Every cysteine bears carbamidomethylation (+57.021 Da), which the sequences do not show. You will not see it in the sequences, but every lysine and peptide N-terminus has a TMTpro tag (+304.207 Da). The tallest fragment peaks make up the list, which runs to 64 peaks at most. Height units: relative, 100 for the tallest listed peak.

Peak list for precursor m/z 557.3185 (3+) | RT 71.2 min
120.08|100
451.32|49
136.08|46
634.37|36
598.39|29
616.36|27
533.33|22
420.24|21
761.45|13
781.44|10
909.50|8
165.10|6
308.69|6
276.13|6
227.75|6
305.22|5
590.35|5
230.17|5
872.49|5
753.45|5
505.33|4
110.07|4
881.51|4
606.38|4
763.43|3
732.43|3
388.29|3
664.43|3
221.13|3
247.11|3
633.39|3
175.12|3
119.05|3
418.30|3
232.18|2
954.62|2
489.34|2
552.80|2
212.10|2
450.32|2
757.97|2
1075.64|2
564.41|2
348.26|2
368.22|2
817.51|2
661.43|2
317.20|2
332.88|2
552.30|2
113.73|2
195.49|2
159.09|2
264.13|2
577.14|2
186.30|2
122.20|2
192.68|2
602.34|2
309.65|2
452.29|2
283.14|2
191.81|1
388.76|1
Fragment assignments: 451.32 -> y1 | 598.39 -> y2 | 761.45 -> y3 | 420.24 -> b1 | 533.33 -> b2 | 634.37 -> b3 | 781.44 -> b4 | 909.50 -> b5 | 872.49 -> y4-17 | 616.36 -> b3-18 | 763.43 -> b4-18 | 505.33 -> a2 | 606.38 -> a3 | 753.45 -> a4 | 881.51 -> a5 | 276.13 -> int FQ | 120.08 -> Imm-F | 136.08 -> Imm-Y | 305.22 -> intact tag
Best match: DITFQYFK [0.99]
Modifications: only the fixed ones
Formula: C68[13C]14H122N12[15N]4O20
Calculated monoisotopic mass: 1668.9372 Da
Error: -2.1 ppm
Bonds covered: 7 of 7
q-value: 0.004
Protein: Calcipressin-1 (RCAN1, P53805)
Observed mass: 1668.934 Da

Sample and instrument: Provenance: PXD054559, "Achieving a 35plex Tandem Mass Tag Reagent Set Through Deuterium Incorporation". Sample: Homo sapiens. Experimental condition: material: cells. Digestion protease: trypsin. Fragmentation was done with HCD.